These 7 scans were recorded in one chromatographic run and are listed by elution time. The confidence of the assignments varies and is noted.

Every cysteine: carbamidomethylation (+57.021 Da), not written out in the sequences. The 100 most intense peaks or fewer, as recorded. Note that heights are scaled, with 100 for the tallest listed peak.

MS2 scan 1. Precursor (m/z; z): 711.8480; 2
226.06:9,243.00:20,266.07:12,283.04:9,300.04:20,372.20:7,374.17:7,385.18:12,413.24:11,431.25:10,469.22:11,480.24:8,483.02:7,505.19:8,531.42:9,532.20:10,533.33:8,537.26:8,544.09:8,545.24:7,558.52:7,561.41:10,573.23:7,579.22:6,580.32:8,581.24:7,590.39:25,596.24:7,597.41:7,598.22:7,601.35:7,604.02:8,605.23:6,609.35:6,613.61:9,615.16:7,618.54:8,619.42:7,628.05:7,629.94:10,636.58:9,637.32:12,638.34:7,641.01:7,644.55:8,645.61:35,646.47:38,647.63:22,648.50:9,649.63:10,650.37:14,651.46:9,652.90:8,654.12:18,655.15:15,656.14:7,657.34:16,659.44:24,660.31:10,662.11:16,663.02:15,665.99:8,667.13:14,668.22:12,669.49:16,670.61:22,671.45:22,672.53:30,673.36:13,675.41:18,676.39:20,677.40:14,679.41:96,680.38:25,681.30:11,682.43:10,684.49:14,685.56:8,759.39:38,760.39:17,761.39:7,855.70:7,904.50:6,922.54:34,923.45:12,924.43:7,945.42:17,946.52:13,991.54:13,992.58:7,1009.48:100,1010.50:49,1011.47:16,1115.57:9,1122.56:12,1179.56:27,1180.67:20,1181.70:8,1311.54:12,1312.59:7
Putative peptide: NQGISYSQLM[Oxidation]HK via the M+1 peak [near certain]
Peak annotations: 226.06 = b2-NH3+ | 243.00 = b2+ | 266.07 = y2-H2O+ | 283.04 = b3-NH3+ | 300.04 = b3+ | 385.18 = a4+ | 413.24 = b4+ | 431.25 = y3+ | 483.02 = b5-NH3+ | 505.19 = y8++ | 590.39 = y10++ | 645.61 = y11-H2O++ | 672.53 = y5+ | 673.36 = y5+ M+1 | 759.39 = y6+ | 760.39 = y6+ M+1 | 904.50 = y7-H2O+ | 922.54 = y7+ | 923.45 = y7+ M+1 | 991.54 = b9+ | 1009.48 = y8+ | 1010.50 = y8+ M+1 | 1122.56 = y9+ | 1179.56 = y10+ | 1180.67 = y10+ M+1

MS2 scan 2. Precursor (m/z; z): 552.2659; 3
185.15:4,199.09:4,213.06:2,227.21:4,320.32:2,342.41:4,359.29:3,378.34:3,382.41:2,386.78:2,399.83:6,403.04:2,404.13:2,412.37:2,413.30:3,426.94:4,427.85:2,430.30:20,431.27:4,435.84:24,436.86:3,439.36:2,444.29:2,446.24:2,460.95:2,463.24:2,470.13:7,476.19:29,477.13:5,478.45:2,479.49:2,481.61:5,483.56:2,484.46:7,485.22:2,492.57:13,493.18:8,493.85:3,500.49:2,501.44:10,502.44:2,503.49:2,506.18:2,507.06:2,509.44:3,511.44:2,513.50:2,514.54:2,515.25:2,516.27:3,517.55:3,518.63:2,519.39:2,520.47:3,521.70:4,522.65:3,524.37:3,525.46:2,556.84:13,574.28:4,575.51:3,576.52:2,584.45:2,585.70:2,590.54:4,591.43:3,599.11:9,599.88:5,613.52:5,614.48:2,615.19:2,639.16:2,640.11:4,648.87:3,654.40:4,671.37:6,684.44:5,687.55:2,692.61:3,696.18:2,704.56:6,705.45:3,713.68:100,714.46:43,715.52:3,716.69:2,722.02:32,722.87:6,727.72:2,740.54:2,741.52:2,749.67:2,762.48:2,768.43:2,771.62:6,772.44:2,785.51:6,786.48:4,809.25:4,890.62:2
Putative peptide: LVFQNDDNQIAALR, carrying a calcium ion in place of two protons (+37.947 Da) at an undetermined site [very likely]
Peak annotations: 359.29 = y3+ | 430.30 = y4+ | 431.27 = y4+ M+1 | 435.84 = b7++ | 492.57 = b8++ | 556.84 = b9++ | 671.37 = y6+ | 722.02 = y12++ | 785.51 = y7+ | 786.48 = y7+ M+1

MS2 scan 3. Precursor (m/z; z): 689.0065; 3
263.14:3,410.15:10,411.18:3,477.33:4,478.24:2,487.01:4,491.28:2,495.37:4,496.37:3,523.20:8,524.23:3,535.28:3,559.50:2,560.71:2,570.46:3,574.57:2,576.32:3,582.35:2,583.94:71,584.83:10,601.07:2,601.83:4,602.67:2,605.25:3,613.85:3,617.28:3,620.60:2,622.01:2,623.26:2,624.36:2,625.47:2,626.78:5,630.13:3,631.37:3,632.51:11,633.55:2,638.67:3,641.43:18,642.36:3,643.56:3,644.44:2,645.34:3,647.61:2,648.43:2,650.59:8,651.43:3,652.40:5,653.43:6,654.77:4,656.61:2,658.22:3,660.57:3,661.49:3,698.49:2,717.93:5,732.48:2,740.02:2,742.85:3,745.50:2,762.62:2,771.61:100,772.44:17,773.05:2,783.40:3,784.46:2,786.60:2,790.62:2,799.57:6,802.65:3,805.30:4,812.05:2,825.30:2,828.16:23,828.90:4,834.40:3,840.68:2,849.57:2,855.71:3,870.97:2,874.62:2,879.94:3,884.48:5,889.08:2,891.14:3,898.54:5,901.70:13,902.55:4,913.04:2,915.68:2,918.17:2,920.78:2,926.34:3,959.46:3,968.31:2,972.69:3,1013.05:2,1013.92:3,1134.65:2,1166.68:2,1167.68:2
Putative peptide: FDFIFLDPPHSEEEITK via the M+1 peak [near certain]
Peak annotations: 263.14 = b2+ | 410.15 = b3+ | 411.18 = b3+ M+1 | 523.20 = b4+ | 524.23 = b4+ M+1 | 535.28 = y9++ | 583.94 = y10++ | 632.51 = y11-H2O++ | 641.43 = y11++ | 771.61 = y13++ | 783.40 = b6+ | 828.16 = y14++ | 898.54 = b7+ | 901.70 = y15++ | 1166.68 = y10+ | 1167.68 = y10+ M+1

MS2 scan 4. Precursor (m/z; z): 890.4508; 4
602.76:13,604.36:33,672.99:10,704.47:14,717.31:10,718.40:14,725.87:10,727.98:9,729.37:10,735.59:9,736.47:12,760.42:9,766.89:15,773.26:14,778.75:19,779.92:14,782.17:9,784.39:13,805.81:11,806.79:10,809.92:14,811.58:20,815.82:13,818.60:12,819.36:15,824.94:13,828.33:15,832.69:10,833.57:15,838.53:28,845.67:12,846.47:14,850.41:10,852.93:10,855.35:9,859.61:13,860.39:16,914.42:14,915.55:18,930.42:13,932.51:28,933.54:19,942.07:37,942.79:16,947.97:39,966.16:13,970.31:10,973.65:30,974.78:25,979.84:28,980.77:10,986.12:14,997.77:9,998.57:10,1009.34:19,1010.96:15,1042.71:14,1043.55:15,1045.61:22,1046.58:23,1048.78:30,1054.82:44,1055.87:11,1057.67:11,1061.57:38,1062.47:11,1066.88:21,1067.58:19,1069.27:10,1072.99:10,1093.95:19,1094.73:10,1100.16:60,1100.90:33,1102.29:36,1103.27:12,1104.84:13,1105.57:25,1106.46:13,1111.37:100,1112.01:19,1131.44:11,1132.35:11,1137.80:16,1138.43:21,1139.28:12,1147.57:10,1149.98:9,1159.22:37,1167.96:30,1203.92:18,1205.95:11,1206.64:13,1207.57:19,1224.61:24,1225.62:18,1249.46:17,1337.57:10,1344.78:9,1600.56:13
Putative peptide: ILTSPNVVIVFHQPNCGACILYENTIDEVNK via the M+1 peak [likely] or ILTSPNVVIVFHQPN[Deamidated]CGACILYENTIDEVNK [long shot]
Peak annotations (top candidate): 604.36 = y5+ | 717.31 = y6+ | 818.60 = y7+ | 932.51 = y8+ | 933.54 = y8+ M+1 | 1048.78 = y27+++ | 1054.82 = b19++ | 1061.57 = y9+ | 1062.47 = y9+ M+1 | 1102.29 = b20-H2O++ | 1111.37 = b20++ or y29+++ | 1167.96 = b21++ | 1206.64 = y10-H2O+ | 1224.61 = y10+ | 1225.62 = y10+ M+1 | 1249.46 = b22++ | 1337.57 = y11+

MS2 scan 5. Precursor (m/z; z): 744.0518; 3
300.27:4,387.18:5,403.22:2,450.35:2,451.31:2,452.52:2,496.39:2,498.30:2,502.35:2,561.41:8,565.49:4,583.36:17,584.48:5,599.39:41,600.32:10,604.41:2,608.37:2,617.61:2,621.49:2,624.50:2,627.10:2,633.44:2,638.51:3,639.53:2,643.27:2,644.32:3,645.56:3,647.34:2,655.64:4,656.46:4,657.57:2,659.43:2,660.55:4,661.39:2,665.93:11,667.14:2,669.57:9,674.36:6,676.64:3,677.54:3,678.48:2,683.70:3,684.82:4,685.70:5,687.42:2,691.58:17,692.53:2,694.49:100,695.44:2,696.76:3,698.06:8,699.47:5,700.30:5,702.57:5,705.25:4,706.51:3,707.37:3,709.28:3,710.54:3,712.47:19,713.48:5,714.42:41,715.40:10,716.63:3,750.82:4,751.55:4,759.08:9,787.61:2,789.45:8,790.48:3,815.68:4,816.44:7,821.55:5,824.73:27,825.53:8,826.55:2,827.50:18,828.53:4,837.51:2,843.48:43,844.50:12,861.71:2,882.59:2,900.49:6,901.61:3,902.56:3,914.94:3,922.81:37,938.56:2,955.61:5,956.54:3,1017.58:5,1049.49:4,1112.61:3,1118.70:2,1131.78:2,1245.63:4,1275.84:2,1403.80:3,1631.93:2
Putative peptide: SLGEPVFLGPDYQLDPVLDR [near certain]
Peak annotations: 300.27 = y5++ | 387.18 = b4+ | 403.22 = y3+ | 502.35 = y4+ | 583.36 = b6+ | 584.48 = b6+ M+1 | 599.39 = y5+ | 600.32 = y5+ M+1 | 638.51 = b12++ | 665.93 = y11++ | 694.49 = y12++ | 712.47 = b7-H2O+ | 713.48 = b7-H2O+ M+1 | 714.42 = y6+ | 715.40 = y6+ M+1 | 759.08 = b14++ | 824.73 = y14++ | 827.50 = y7+ | 828.53 = y7+ M+1 | 843.48 = b8+ | 844.50 = b8+ M+1 | 900.49 = b9+ | 901.61 = b9+ M+1 | 922.81 = y16++ | 938.56 = y8-NH3+ | 955.61 = y8+ | 956.54 = y8+ M+1 | 1112.61 = b11+ | 1403.80 = b13+ | 1631.93 = b15+

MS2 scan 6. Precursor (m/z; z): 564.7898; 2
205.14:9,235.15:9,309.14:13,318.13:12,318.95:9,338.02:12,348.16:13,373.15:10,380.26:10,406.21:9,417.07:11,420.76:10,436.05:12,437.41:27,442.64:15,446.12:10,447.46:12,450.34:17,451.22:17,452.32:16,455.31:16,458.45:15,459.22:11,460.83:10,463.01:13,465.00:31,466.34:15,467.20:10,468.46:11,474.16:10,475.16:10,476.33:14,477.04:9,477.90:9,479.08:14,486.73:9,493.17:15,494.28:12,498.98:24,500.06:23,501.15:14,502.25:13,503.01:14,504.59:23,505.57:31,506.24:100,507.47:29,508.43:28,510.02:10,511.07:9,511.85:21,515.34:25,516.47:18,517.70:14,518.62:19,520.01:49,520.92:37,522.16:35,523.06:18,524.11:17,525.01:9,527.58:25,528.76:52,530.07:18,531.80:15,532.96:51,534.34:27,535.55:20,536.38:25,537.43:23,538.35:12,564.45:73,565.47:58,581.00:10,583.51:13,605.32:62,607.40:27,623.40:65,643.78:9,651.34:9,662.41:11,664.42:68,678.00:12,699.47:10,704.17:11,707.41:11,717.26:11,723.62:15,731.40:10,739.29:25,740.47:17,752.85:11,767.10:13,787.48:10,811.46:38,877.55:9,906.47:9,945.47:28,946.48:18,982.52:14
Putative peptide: GFLFGTPTAAF [near certain]
Peak annotations: 205.14 = b2+ | 506.24 = y5+ | 605.32 = b6-H2O+ | 607.40 = y6+ | 623.40 = b6+ | 664.42 = y7+ | 811.46 = y8+

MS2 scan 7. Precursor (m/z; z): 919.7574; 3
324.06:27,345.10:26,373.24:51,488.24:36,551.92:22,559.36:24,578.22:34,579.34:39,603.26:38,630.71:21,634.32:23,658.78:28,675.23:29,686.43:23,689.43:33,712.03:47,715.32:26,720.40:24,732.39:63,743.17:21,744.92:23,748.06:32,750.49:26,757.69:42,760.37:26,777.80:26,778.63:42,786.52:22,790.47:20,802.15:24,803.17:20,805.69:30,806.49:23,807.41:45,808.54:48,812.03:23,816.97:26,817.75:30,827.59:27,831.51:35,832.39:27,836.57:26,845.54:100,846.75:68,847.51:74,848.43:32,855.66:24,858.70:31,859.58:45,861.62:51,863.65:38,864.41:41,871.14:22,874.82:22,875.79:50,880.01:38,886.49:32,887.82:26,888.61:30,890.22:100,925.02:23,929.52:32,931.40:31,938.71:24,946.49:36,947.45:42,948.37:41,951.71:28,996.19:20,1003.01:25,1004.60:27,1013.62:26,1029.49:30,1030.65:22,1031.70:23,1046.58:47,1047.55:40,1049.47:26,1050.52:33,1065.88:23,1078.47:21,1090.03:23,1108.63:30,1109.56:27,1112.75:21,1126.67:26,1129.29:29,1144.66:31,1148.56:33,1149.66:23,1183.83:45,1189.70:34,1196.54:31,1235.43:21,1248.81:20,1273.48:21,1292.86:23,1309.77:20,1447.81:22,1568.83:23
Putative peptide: SSDNSTSAIDFAIIDATTTIEDDPEK via the M+1 peak [toss-up] or SSDN[Deamidated]STSAIDFAIIDATTTIEDDPEK [toss-up]
Peak annotations (top candidate): 373.24 = y3+ | 488.24 = y4+ | 603.26 = y5+ | 712.03 = b14++ | 715.32 = y6-NH3+ or y13-H2O++ | 732.39 = y6+ | 750.49 = b8+ | 760.37 = b15-H2O++ | 845.54 = y7+ | 855.66 = b17++ | 890.22 = y16++ | 946.49 = y8+ | 947.45 = y17++ | 1148.56 = y10+ | 1149.66 = y10+ M+1 | 1183.83 = b23-H2O++ | 1196.54 = b12+ | 1309.77 = b13+ | 1447.81 = y13+

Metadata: The study covers Mesomycoplasma hyopneumoniae 232 and Mycoplasma feriruminatoris. Whole-proteome label-free shotgun comparison of a slow-growing mycoplasma (M. hyopneumoniae) and a fast-growing one (M. feriruminatoris) to study proteome features linked to growth rate. Cells of each species were grown in their own medium, lysed with urea or SDS buffer, with two biological replicates per condition and species. The sample: strain: 232; material: cells; medium: Hayflick medium without glucose with 0.5% sodium pyruvate; time: 48 h growth. Proteolytic enzyme: trypsin. MS2 spectra: CID, acquired on LTQ Orbitrap Velos. Fragment tolerance: 0.5 m/z.